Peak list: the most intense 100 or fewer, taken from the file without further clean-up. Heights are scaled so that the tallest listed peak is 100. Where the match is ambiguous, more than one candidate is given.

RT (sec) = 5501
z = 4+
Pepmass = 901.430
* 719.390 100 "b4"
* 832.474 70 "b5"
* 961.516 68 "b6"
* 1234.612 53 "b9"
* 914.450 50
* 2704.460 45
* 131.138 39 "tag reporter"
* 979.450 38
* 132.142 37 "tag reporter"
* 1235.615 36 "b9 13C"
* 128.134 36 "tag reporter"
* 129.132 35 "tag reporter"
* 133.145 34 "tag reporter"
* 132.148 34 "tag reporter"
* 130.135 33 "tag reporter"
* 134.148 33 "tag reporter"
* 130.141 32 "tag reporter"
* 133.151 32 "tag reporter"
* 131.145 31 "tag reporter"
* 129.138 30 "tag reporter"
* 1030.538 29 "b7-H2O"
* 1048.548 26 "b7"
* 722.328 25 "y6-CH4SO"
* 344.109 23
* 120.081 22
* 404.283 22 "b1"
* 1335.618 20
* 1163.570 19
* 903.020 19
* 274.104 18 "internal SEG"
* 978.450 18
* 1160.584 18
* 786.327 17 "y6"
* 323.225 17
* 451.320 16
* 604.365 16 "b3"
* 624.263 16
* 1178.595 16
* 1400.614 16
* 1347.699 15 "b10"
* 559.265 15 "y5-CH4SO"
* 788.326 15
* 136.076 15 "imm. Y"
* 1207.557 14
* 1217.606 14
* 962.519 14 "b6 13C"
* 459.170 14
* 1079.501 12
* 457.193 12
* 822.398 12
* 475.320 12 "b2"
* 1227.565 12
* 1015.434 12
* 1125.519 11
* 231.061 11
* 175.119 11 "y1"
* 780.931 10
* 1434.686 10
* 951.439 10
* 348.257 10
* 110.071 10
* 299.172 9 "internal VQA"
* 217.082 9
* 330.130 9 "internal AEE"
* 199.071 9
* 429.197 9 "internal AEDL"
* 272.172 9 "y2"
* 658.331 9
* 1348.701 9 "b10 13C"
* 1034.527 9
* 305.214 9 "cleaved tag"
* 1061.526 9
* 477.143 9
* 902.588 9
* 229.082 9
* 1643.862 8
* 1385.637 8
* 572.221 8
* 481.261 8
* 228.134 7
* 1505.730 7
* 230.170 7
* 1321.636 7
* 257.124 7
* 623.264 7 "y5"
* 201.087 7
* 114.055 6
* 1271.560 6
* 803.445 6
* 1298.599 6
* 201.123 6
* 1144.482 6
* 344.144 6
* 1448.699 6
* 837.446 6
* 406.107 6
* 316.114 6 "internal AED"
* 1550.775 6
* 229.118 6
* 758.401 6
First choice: (tmtpro)-VAEDLESEGLMAEEVQAVQQQEVYGM(ox)M(ox)PR (0.99)
PTMs: a TMTpro tag on the N-terminus, oxidation on M26 and oxidation on M27
Molecular formula: C145[13C]7H245N37[15N]2O55S3
Calculated mass: 3601.6911 Da
Matched intensity: 58%
Cleavages seen: 13 of 28
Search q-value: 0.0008

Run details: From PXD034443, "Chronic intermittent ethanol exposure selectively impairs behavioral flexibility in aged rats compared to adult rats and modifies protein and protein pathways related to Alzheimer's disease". This one is from Rattus norvegicus. Experimental condition: material: hippocampus; time: aged (70 weeks old at start); tmt mix: ethanol gavage and water gavage rats; fraction: 5. The protease used was trypsin. Measured on Q Exactive HF.